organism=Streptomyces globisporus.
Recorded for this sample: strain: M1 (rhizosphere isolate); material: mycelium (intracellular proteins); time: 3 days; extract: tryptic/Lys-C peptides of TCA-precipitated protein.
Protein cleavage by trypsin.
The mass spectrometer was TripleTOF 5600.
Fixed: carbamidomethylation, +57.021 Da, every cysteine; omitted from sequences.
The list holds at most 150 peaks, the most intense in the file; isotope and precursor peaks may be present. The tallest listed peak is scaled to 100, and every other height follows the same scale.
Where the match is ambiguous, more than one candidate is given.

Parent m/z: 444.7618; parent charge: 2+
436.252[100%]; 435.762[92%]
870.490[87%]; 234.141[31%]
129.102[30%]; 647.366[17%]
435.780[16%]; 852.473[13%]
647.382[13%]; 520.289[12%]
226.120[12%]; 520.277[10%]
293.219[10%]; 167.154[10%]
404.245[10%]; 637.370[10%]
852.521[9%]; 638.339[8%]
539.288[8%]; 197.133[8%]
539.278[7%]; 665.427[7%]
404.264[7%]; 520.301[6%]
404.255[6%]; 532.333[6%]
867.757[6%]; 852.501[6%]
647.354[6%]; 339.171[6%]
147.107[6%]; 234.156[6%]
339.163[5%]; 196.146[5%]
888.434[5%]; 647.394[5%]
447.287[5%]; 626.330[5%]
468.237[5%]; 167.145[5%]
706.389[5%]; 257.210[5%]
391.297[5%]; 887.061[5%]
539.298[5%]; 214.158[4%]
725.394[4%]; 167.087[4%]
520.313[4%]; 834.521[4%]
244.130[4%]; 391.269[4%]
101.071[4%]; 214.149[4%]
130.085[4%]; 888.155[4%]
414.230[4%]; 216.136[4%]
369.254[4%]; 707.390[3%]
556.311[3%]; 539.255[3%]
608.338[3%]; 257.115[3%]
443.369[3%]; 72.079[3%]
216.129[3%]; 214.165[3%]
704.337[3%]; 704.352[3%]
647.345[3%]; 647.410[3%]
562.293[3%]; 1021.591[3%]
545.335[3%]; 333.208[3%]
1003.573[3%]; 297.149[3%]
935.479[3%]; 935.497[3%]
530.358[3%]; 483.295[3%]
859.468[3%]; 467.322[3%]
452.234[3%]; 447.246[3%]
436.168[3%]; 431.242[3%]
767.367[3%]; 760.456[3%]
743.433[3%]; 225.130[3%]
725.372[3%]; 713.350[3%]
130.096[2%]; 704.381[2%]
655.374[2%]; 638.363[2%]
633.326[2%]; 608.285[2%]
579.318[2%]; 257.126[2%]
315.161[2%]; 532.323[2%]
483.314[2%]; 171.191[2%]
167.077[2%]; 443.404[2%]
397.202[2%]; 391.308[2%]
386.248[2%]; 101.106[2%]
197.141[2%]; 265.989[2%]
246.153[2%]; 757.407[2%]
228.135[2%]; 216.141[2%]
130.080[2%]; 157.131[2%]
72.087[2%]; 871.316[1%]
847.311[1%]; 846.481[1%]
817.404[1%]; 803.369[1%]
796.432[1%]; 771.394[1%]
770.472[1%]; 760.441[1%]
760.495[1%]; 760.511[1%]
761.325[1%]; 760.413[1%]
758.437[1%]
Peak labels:
V immonium 72.079
a1 101.071
K immonium 101.106
y1-H2O 129.102
y1-NH3 130.085
a2 214.158
y2-H2O 216.136
y2 234.141
y3 333.208
b3-H2O 339.163
y4 404.255
int. DKAV 414.230
p-H2O++ 435.762
p-NH3++ 436.252
b4-NH3 468.237
y5 532.333
b5-NH3 539.278
b5 556.311
b6-H2O 637.370
b6-NH3 638.339
y6 647.366
b6 655.374
b7-NH3 725.372
y7-NH3 743.433
y7 760.456
Suggested sequence: QLDKAVSK
Reliability: 0.99
Lower-ranked matches: none in contention
Mods: none; Precursor mass error: +1.6 ppm; Intensity explained: 41%; Bond coverage: 6 of 7; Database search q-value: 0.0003; Protein match: Small ribosomal subunit protein bS20 (rpsT, A0ABM9GV74); Residues: 57-64; Stretches of unproven order: S7-K8